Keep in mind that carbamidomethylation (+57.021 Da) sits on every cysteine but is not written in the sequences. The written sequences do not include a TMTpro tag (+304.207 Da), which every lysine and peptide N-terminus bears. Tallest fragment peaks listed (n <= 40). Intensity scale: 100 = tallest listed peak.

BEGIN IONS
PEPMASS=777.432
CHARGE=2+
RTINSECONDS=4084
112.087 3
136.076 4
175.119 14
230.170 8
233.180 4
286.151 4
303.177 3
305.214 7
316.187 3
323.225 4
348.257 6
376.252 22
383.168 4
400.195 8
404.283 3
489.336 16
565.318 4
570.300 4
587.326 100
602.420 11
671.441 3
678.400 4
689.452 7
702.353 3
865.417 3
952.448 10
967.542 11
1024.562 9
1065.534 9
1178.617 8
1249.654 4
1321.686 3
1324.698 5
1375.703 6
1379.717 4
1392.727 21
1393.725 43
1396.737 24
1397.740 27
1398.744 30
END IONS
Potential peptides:
- ALLSYDGLNQR - high
Modifications: only the fixed ones
Monoisotopic mass: 1552.8534 Da
Explained intensity: 57%
Protein's organism: Homo sapiens
Precursor neutral mass: 1552.849 Da
Residues whose order the peaks leave open: L8-N9
Assigned peaks: 175.119 [y1]; 303.177 [y2]; 587.326 [y5]; 702.353 [y6]; 865.417 [y7]; 952.448 [y8]; 1065.534 [y9]; 1178.617 [y10]; 376.252 [b1]; 489.336 [b2]; 602.420 [b3]; 689.452 [b4]; 967.542 [b6]; 1024.562 [b7]; 286.151 [y2-NH3]; 400.195 [y3-NH3]; 570.300 [y5-NH3]; 671.441 [b4-H2O]; 348.257 [a1]; 112.087 [immonium R-NH3]; 136.076 [immonium Y]; 305.214 [cleaved tag]

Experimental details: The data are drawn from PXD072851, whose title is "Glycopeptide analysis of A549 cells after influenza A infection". Conditions of this sample: organism: Homo sapiens; influenza A virus; strain: A549; material: cells; fraction: F13. Digestion protease: trypsin. The technique used to fragment the peptides was HCD.